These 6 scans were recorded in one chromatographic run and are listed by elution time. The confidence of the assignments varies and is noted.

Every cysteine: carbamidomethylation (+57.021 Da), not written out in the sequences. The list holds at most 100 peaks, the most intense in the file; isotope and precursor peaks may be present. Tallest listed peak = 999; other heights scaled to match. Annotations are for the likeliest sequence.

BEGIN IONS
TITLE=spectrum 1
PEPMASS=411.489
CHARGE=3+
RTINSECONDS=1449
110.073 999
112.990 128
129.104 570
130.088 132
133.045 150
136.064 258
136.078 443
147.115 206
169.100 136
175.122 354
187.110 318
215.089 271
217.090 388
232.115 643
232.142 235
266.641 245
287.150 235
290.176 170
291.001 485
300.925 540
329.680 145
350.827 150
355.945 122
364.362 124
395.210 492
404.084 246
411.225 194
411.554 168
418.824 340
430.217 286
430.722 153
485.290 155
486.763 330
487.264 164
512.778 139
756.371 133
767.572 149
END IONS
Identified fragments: none
Best hit: unidentified

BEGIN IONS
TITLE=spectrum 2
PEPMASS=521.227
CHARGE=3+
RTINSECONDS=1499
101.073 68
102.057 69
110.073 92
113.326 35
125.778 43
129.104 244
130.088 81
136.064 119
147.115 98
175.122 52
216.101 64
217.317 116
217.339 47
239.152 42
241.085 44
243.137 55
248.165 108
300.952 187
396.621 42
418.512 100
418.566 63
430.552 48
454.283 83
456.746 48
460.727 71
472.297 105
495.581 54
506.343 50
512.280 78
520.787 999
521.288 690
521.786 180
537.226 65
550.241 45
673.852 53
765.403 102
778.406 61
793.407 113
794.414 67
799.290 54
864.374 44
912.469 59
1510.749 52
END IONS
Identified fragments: none
Best hit: unidentified

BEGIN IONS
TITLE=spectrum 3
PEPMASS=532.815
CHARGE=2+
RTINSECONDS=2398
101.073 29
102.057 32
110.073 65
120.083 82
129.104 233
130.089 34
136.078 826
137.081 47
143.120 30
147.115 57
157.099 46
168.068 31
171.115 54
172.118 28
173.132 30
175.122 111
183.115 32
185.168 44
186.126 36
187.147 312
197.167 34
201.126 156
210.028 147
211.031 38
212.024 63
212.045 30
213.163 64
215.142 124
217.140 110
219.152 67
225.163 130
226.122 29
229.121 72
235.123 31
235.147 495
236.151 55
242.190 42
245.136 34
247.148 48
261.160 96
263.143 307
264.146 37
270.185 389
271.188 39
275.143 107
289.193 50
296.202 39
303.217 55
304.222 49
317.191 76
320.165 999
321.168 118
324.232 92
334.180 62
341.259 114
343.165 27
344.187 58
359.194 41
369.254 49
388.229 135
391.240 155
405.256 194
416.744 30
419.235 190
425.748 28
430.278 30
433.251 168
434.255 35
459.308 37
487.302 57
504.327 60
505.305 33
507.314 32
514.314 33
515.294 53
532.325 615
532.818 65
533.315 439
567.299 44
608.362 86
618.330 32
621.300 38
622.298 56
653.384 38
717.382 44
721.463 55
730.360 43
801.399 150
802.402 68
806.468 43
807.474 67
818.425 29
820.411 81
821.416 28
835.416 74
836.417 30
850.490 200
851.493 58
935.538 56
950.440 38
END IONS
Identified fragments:
187.147 a2
850.490 y7
215.142 b2
175.122 y1
608.362 y5
120.083 Imm-F
532.818 parent^2+
344.187 b3
851.493 y7 isotope
303.217 y2
507.314 y4
102.057 Imm-E
416.744 y7-18^2+
425.748 y7^2+
Best hit: TIEITGFKR
Estimated probability: 0.70
Also possible: none found
Probable second peptide in the scan: YVAYSASFR (2+, m/z 532.27): b2 263.143, b3 334.180, y5 567.299, y6 730.360, y7 801.399

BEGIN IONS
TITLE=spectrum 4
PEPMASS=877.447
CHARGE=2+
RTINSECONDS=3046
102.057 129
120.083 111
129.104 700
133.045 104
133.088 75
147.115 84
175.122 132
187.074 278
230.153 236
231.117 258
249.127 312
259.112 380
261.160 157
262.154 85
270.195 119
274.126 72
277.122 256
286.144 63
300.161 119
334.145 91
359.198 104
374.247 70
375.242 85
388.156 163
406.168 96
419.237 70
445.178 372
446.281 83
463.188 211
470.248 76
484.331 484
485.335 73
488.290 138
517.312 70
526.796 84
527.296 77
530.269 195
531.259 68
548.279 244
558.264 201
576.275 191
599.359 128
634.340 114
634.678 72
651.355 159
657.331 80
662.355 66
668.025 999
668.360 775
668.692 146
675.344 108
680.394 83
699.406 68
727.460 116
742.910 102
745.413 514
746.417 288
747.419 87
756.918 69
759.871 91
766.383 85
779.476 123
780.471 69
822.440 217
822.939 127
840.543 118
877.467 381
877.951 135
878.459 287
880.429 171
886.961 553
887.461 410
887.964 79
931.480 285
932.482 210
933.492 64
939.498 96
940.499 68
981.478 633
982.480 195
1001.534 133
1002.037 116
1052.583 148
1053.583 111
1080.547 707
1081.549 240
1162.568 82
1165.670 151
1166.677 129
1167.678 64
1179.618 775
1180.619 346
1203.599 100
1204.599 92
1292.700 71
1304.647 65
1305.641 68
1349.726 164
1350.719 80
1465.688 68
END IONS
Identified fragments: none
Best hit: no confident match

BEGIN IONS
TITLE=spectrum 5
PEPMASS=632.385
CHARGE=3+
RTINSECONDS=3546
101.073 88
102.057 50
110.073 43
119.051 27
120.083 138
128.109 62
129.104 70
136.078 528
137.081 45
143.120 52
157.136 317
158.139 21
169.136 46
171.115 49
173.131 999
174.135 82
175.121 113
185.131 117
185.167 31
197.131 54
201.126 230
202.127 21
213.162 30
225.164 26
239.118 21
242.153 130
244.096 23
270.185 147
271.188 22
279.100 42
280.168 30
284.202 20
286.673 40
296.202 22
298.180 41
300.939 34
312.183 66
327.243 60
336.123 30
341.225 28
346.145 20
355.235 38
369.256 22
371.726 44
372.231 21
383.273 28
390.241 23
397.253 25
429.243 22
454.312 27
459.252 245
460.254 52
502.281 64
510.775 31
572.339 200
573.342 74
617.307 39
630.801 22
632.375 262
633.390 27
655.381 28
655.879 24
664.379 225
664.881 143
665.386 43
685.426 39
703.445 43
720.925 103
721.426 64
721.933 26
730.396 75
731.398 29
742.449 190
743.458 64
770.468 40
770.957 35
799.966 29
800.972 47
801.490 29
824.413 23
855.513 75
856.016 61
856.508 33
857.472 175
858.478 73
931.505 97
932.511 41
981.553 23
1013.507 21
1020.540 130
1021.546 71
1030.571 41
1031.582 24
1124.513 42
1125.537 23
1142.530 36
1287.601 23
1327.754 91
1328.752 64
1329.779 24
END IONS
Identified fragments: none
Best hit: unknown

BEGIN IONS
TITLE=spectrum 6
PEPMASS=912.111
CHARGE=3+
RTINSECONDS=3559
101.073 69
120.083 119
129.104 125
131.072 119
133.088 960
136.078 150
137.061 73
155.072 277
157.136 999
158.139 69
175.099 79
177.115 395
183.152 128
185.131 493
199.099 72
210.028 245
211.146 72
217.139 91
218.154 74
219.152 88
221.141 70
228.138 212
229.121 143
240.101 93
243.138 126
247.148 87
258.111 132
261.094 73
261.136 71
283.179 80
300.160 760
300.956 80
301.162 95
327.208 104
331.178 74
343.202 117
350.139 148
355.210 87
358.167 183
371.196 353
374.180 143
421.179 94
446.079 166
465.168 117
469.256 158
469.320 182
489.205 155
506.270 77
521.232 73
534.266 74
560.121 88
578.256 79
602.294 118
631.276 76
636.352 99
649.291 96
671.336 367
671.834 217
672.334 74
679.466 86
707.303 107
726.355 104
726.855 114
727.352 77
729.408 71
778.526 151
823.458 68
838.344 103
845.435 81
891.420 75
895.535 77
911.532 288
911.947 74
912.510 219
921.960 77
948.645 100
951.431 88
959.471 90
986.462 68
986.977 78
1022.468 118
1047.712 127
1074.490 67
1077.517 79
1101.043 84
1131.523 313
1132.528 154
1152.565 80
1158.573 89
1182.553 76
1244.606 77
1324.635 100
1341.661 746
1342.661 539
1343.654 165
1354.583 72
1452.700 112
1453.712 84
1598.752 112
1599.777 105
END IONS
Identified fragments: none
Best hit: unknown

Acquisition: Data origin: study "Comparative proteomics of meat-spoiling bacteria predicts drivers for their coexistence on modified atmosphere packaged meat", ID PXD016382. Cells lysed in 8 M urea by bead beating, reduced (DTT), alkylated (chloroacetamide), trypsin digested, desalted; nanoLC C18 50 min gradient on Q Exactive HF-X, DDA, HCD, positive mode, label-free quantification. Conditions of this sample: material: bacterial cells; medium: meat simulation medium; time: exponential growth phase. Proteolysis: trypsin. The instrument was Q Exactive HF-X, and the fragmentation method was HCD.